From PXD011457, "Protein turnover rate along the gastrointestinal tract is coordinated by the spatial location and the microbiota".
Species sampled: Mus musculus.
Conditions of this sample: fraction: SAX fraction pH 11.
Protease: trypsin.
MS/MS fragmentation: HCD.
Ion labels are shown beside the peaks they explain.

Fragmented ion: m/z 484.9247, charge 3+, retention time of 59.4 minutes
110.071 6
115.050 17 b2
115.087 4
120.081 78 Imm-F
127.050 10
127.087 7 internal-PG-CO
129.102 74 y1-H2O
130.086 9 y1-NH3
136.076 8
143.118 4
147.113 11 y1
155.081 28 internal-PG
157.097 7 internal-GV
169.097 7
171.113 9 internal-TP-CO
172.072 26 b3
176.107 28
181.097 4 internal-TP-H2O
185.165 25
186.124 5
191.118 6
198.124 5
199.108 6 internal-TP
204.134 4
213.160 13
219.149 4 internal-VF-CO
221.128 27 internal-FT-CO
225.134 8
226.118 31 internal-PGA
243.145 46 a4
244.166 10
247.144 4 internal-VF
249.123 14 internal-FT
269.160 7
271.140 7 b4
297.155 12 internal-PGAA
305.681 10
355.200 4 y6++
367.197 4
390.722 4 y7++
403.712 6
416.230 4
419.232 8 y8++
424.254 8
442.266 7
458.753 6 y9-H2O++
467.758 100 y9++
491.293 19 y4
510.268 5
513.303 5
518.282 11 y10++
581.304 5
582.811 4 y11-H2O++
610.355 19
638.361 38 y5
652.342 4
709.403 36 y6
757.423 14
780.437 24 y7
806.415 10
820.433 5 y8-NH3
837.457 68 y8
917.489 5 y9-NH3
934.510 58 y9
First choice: GGGVFTPGAAFSRTK (prob. 0.99)
Modifications: none | Chemical formula: C65H101N19O19 | Theoretical neutral mass: 1451.7521 Da | Mass error: +0.1 ppm | Explained intensity: 76% | Bond coverage: 11 of 14 | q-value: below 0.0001 | Protein: Saccharopine dehydrogenase-like oxidoreductase (Sccpdh, Q8R127) | Protein's organism: Mus musculus